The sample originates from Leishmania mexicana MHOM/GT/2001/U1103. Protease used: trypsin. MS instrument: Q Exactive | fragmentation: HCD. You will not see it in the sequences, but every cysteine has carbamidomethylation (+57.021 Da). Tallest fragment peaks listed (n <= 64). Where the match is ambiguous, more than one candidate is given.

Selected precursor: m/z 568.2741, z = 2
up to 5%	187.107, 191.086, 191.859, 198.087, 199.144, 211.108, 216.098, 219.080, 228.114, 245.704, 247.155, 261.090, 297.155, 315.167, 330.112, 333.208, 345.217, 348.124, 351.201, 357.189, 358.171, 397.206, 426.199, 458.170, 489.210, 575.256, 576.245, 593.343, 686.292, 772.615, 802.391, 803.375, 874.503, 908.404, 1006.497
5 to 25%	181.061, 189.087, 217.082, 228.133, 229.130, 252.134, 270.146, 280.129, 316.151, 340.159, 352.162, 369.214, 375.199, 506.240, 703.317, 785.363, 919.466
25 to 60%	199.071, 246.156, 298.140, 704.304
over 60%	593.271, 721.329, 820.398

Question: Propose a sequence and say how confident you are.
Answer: ESVVQSMEAR, probability 0.99

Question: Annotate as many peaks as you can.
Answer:
246.156 y2
375.199 y3
506.240 y4
593.271 y5
721.329 y6
820.398 y7
919.466 y8
1006.497 y9
217.082 b2
316.151 b3
229.130 y2-NH3
357.189 y3-H2O
358.171 y3-NH3
489.210 y4-NH3
575.256 y5-H2O
576.245 y5-NH3
703.317 y6-H2O
704.304 y6-NH3
352.162 y6-H2O++
802.391 y7-H2O
803.375 y7-NH3
199.071 b2-H2O
298.140 b3-H2O
397.206 b4-H2O
189.087 a2
187.107 int(SV)
191.086 int(SM-CO)
198.087 int(QS-H2O)
199.144 int(VV)
216.098 int(QS)
219.080 int(SM)
228.133 int(VQ)
261.090 int(ME)
297.155 int(VQS-H2O)
315.167 int(VQS)
330.112 int(SME-H2O)
348.124 int(SME)

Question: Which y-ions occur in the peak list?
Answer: y2, y3, y4, y5, y6, y7, y8 and y9.